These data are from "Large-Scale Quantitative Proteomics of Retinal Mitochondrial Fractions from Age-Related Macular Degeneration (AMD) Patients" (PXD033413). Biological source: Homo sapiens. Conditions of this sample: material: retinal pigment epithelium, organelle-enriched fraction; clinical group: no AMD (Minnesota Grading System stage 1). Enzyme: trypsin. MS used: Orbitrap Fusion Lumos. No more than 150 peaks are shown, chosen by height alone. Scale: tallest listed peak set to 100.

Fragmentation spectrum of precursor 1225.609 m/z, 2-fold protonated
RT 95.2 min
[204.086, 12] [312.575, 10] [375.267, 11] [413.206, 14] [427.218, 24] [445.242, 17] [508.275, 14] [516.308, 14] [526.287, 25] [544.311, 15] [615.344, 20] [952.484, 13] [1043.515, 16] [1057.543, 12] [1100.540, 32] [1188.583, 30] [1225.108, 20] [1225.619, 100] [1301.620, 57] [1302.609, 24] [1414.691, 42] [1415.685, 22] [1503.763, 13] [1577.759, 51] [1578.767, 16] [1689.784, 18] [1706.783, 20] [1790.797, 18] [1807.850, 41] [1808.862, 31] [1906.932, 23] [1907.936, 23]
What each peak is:
y13: 1301.62
y15: 1577.76
y14: 1414.69
y17: 1807.85
y11: 1100.54
y17 13C: 1808.86
b5-H2O: 526.29
b4-H2O: 427.22
b18: 1906.93
b18 13C: 1907.94
y14 13C: 1415.69
y16: 1706.78
y6: 615.34
b16-NH3: 1689.78
y17-NH3: 1790.80
y4: 445.24
y10: 1043.52
y15 13C: 1578.77
y5: 544.31
Top hit: LTETVVTEYLNSGNANEAVNGVR - fairly high, 90%
Modified residues: none | Elemental formula: C103H168N30O39 | Calculated mass: 2449.2085 Da | Intensity explained: 64% | Bond coverage: 10 of 22 | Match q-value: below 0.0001 | Protein match: Eukaryotic translation initiation factor 4 gamma 2 (EIF4G2, P78344) | Location: 547-569 | Taxon: Homo sapiens | Order not shown by the fragments: L1-V6, N11-S12, N14-E17, N20-R23